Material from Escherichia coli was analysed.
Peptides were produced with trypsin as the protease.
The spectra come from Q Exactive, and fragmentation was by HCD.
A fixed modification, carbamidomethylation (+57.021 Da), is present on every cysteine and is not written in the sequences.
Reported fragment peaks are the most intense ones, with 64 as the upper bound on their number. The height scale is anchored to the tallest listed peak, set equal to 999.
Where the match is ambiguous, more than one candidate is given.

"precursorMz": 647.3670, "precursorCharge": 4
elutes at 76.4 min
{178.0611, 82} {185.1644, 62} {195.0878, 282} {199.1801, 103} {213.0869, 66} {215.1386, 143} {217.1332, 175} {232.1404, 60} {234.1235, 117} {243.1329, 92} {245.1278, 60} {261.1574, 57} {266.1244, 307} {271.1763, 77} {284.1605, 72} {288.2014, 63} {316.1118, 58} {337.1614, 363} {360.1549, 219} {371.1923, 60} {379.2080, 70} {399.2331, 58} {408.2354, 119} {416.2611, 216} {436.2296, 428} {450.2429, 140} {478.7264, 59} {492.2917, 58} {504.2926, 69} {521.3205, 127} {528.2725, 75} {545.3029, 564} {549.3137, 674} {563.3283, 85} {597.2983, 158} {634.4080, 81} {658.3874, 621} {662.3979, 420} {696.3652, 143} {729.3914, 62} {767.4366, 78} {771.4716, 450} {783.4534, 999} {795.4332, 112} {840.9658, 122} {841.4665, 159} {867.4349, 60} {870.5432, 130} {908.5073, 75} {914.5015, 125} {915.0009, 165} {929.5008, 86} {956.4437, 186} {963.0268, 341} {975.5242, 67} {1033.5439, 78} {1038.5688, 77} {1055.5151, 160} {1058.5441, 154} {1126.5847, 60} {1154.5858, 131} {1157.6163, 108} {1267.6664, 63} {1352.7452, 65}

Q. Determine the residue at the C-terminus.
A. R, arginine.

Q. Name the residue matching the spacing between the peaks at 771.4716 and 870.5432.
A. It works out to 99.0716, which fits valine (V) (residue mass 99.0684).

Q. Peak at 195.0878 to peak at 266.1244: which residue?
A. The residue matching the gap of 71.0366 is alanine (A), residue mass 71.0371.

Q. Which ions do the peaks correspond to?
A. 288.2014 y2+; 416.2611 y3+; 545.3029 y4+; 658.3874 y5+; 771.4716 y6+; 870.5432 y7+; 783.4534 y13++; 840.9658 y14++; 914.5015 y15++; 963.0268 y16++; 195.0878 b2+; 266.1244 b3+; 337.1614 b4+; 436.2296 b5+; 549.3137 b6+; 662.3979 b7+; 271.1763 y2-NH3+; 399.2331 y3-NH3+; 528.2725 y4-NH3+; 1352.7452 y11-NH3+; 408.2354 a5+; 521.3205 a6+; 213.0869 int. DP; 215.1386 int. IE-CO; 217.1332 int. PF-CO; 243.1329 int. IE; 245.1278 int. PF; 360.1549 int. PFD; 371.1923 int. IEQ; 379.2080 int. HAAV; 597.2983 int. PVRDE; 696.3652 int. PVRDEV; 841.4665 y14++ M+1; 915.0009 y15++ M+1

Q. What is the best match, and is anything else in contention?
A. GHAAVLLPFDPVRDEVVLIEQIR
Match probability: 99%